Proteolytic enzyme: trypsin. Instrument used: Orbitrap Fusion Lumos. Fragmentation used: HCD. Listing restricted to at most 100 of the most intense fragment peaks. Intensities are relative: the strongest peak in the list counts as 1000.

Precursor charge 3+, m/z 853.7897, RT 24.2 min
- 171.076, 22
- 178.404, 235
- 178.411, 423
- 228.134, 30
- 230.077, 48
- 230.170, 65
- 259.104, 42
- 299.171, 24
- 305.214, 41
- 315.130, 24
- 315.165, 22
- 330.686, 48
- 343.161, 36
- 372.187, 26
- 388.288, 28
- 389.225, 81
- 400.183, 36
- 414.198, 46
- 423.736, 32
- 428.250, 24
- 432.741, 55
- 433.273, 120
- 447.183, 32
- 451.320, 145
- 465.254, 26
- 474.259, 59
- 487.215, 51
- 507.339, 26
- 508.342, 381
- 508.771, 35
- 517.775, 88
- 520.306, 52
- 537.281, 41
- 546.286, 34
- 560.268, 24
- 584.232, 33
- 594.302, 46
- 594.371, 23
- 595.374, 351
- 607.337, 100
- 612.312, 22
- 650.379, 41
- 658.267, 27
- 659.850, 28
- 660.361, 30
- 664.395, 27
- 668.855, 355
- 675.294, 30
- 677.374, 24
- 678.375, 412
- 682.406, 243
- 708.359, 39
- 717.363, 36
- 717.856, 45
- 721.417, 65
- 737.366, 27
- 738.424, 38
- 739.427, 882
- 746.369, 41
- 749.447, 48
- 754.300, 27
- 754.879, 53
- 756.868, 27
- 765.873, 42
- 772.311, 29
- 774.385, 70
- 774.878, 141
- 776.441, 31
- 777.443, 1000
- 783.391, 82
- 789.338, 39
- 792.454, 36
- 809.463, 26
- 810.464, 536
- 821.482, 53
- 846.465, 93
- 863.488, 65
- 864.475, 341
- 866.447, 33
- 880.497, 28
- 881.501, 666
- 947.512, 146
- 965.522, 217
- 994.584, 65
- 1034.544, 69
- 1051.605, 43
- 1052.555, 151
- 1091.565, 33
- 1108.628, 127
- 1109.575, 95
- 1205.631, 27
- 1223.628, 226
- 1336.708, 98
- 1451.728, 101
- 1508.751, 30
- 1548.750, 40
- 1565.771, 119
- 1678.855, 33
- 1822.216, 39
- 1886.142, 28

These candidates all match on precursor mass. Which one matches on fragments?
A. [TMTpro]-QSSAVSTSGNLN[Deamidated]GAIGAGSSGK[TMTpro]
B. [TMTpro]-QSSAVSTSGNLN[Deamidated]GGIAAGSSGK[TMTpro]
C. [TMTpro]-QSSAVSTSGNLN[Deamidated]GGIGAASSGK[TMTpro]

Result: B, [TMTpro]-QSSAVSTSGNLN[Deamidated]GGIAAGSSGK[TMTpro].

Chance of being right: 99%
Peak identities:
m/z 451.320: y1
m/z 508.342: y2
m/z 595.374: y3
m/z 682.406: y4
m/z 739.427: y5
m/z 810.464: y6
m/z 881.501: y7
m/z 994.584: y8
m/z 1051.605: y9
m/z 1108.628: y10
m/z 433.273: b1
m/z 520.306: b2
m/z 607.337: b3
m/z 678.375: b4
m/z 777.443: b5
m/z 864.475: b6
m/z 965.522: b7
m/z 1052.555: b8
m/z 1109.575: b9
m/z 1223.628: b10
m/z 1336.708: b11
m/z 1451.728: b12
m/z 1508.751: b13
m/z 1565.771: b14
m/z 1678.855: b15
m/z 664.395: y4-H2O
m/z 721.417: y5-H2O
m/z 792.454: y6-H2O
m/z 863.488: y7-H2O
m/z 432.741: y7-NH3++
m/z 660.361: b4-H2O
m/z 846.465: b6-H2O
m/z 947.512: b7-H2O
m/z 1034.544: b8-H2O
m/z 1091.565: b9-H2O
m/z 1548.750: b14-NH3
m/z 650.379: a4
m/z 749.447: a5
m/z 228.134: int NL
m/z 230.077: int N[Deamidated]GG
m/z 259.104: int SGN
m/z 299.171: int GGIA
m/z 343.161: int NLN[Deamidated]
m/z 372.187: int SGNL
m/z 400.183: int GNLN[Deamidated]
m/z 305.214: tag ion